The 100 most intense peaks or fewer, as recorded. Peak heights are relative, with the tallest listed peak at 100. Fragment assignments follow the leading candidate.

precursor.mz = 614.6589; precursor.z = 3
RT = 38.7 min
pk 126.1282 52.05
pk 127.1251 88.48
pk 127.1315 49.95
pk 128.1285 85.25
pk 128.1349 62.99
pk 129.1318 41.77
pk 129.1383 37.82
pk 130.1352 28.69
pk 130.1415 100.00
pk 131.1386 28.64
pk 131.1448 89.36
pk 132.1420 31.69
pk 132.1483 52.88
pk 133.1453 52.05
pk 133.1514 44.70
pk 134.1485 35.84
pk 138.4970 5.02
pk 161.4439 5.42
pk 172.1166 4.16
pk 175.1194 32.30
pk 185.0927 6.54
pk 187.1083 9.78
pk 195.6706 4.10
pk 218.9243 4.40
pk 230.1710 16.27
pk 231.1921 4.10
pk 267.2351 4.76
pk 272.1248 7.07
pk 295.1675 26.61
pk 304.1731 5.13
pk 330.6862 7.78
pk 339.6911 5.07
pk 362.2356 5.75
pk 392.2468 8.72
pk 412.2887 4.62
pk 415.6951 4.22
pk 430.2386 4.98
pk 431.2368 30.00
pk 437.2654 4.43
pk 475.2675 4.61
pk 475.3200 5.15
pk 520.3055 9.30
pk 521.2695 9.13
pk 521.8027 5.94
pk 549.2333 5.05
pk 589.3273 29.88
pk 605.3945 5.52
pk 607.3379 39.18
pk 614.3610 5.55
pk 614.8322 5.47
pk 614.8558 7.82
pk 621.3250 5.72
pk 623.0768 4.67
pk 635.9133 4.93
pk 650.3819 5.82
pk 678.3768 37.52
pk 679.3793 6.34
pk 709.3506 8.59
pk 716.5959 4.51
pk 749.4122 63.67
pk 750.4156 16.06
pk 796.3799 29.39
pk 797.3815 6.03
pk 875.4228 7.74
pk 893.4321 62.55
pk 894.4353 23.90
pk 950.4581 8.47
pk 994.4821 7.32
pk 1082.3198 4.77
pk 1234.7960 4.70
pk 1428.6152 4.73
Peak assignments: 126.1282 = reporter ion, 127.1251 = reporter ion, 127.1315 = reporter ion, 128.1285 = reporter ion, 128.1349 = reporter ion, 129.1318 = reporter ion, 129.1383 = reporter ion, 130.1352 = reporter ion, 130.1415 = reporter ion, 131.1386 = reporter ion, 131.1448 = reporter ion, 132.1420 = reporter ion, 132.1483 = reporter ion, 133.1453 = reporter ion, 133.1514 = reporter ion, 134.1485 = reporter ion, 175.1194 = y1+, 185.0927 = internal PS, 272.1248 = internal PSS, 392.2468 = b1+, 520.3055 = b2+, 521.2695 = y5+, 589.3273 = b3-H2O+, 607.3379 = b3+, 650.3819 = a4+, 678.3768 = b4+, 679.3793 = b4+ 13C, 709.3506 = y7+, 749.4122 = b5+, 750.4156 = b5+ 13C, 796.3799 = y8+, 797.3815 = y8+ 13C, 875.4228 = y9-H2O+, 893.4321 = y9+, 894.4353 = y9+ 13C, 994.4821 = y10+
ID: (tmtpro)-SQSAAVTPSSTTSSAR (0.99)
PTMs: a TMTpro tag on the N-terminus
Chemical formula: C68[13C]7H129N21[15N]2O30
Monoisotopic mass: 1840.9451 Da
Precursor mass error: +5.3 ppm
Source protein: Proteasomal ubiquitin receptor ADRM1 (Adrm1, Q9JMB5)
Position in protein: 211-226
Protein's organism: Rattus norvegicus
Observed mass: 1840.955 Da
Residues the ladder does not order: S10-T11, T12-A15

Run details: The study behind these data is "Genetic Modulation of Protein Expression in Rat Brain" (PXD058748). Sample origin: Rattus norvegicus. Experimental condition: material: whole brain. The proteins had been digested by trypsin. Spectra from Orbitrap Fusion, fragmentation method HCD.